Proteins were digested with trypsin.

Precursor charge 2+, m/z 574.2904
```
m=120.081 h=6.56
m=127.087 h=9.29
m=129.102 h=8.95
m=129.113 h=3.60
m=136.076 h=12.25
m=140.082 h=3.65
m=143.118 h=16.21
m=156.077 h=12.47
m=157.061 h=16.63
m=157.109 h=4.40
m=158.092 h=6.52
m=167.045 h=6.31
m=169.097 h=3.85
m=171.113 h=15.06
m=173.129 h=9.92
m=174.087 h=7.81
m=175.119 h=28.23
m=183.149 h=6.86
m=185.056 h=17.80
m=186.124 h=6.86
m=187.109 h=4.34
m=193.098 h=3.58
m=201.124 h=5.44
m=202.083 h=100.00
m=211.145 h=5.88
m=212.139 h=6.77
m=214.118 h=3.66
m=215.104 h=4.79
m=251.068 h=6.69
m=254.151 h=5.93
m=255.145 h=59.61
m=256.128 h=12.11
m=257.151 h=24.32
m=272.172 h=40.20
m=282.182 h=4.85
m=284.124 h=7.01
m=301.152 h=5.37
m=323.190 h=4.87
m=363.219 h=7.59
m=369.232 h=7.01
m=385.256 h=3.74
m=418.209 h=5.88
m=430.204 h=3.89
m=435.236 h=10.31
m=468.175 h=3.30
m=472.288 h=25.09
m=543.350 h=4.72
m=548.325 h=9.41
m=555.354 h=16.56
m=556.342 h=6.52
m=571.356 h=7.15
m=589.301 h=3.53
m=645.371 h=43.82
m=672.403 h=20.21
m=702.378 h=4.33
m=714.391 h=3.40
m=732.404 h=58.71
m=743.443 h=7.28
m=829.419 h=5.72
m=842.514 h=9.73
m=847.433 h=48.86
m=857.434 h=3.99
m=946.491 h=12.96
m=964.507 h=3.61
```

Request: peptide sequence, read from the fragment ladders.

Precursor (2+) at m/z 574.2904: neutral mass 1146.566 Da.

y-ion ladder, read starting at the C-terminus, from H2O plus a proton (19.018):
y1 175.119: +156.101 = R
y2 272.172: +97.053 = P
y3 435.236: +163.064 = Y
y4 548.325: +113.089 = L/I
y5 645.371: +97.046 = P
y6 732.404: +87.033 = S
y7 847.433: +115.029 = D
Last y ion to MH+: 300.14 = possibly H + Y, or N + W (order not shown)

Stepping through the b ions from the N-terminus, beginning from a proton (1.007):
b2 202.083: +201.076 = possibly N + S (order not shown)
b3 301.152: +99.069 = V

These steps get as far as <201.076>VDSPLYPR, leaving the gaps open. Leu and Ile weigh the same, so both are written L.

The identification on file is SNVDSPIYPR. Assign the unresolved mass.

The gap of 201.076 is SN, calculated 201.075.
Its calculated mass is 1146.567 Da, and the precursor gives 1146.566.

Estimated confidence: 0.99
Fragment matches:
b2 202.083
y2-NH3 255.145
y6 732.404
y7 847.433
y5 645.371
y2 272.172
y1 175.119
b2-NH3 185.056
immonium Y 136.076
y3 435.236
y4 548.325
a2 174.087
b3-NH3 284.124
internal PI-CO 183.149
internal NV-CO 186.124
y1-NH3 158.092
internal PI 211.145
y3-NH3 418.209
y7-H2O 829.419
b3 301.152
y5^2 323.190
internal VD 215.104
y1-H2O 157.109
internal VD-CO 187.109
internal NV 214.118
immonium R 129.113
y6-H2O 714.391